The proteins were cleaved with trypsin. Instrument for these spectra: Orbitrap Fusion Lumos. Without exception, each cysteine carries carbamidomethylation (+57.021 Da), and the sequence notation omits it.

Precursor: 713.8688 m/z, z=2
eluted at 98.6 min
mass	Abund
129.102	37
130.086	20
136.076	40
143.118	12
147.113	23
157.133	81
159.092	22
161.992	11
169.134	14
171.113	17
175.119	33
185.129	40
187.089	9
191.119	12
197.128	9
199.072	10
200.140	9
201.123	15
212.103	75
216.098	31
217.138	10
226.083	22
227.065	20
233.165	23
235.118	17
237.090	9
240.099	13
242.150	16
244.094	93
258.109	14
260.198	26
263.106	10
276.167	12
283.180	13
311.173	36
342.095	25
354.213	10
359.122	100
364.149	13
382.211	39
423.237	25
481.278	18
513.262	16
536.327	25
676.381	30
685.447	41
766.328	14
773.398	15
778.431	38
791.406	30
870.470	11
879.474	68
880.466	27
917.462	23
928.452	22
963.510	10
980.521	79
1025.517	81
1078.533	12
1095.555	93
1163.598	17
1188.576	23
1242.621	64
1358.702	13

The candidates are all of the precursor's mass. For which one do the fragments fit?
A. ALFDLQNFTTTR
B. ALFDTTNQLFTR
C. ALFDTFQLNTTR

B
b and y ion matches: 6 for A, 10 for B and 7 for C.

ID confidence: 0.99
Fragment ions: {"157.133": "a2+", "175.119": "y1+", "185.129": "b2+", "276.167": "y2+", "423.237": "y3+", "536.327": "y4+", "778.431": "y6+", "879.474": "y7+", "963.510": "y8-NH3+", "980.521": "y8+", "1078.533": "y9-NH3+", "1095.555": "y9+", "1242.621": "y10+"}